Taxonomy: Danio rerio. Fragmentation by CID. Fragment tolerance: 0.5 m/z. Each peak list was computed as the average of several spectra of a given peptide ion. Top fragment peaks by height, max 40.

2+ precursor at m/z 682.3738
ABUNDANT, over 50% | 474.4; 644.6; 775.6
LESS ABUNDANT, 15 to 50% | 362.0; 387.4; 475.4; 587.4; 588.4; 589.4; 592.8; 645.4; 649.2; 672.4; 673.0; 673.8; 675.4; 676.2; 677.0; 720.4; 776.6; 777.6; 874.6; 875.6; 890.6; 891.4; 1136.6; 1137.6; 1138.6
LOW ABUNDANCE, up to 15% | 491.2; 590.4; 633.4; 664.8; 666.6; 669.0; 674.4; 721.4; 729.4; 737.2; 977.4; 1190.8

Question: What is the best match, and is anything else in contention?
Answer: VQDFVMGLSLVR (99%)

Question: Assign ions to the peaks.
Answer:
387.4 y3
474.4 y4
475.4 y4 iso1
587.4 y5
589.4 b5
644.6 y6
645.4 y6 iso1
720.4 b6
721.4 b6 iso1
775.6 y7
776.6 y7 iso1
874.6 y8
890.6 b8
891.4 b8 iso1
977.4 b9
1136.6 y10
1137.6 y10 iso1

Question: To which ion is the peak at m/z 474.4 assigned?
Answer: mz=474.4; ion=y4; description=the last 4 residues (SLVR), charge 1+